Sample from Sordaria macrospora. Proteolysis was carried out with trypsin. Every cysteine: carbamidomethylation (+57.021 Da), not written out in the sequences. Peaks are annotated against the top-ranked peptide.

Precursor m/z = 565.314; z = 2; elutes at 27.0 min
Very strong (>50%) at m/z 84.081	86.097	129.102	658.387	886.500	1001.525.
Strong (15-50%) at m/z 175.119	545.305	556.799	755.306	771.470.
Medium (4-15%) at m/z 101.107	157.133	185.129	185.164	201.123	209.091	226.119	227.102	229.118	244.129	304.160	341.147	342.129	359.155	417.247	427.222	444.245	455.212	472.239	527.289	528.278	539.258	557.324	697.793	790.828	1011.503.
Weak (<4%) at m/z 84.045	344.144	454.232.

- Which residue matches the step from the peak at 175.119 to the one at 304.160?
  The distance between the peaks is 129.041, which fits the residue mass of glutamate (E), 129.043.

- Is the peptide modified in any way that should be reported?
  No, none to report.

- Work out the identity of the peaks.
  175.119 → y1+
304.160 → y2+
417.247 → y3+
545.305 → y4+
658.387 → y5+
771.470 → y6+
886.500 → y7+
1001.525 → y8+
244.129 → b2+
359.155 → b3+
472.239 → b4+
527.289 → y4-H2O+
528.278 → y4-NH3+
226.119 → b2-H2O+
227.102 → b2-NH3+
341.147 → b3-H2O+
342.129 → b3-NH3+
454.232 → b4-H2O+
455.212 → b4-NH3+
101.107 → a1+
444.245 → a4+
556.799 → precursor-NH3++
201.123 → internal DI-CO
229.118 → internal DI
344.144 → internal DDI
84.045 → Imm-E-H2O
84.081 → Imm-K-NH3
86.097 → Imm-L/I

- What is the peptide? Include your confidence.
  KDDIIQLER - secure

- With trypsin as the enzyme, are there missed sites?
  1; cleavage was missed after K1.

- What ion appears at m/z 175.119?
  The m/z 175.119 peak is y1+, meaning the last residue (R), charge 1+.

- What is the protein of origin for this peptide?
  glutamate--tRNA ligase (SMACR_05130, A0A8S8ZMM9), residues 579 to 587.

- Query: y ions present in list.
  y1, y2, y3, y4, y5, y6, y7 and y8.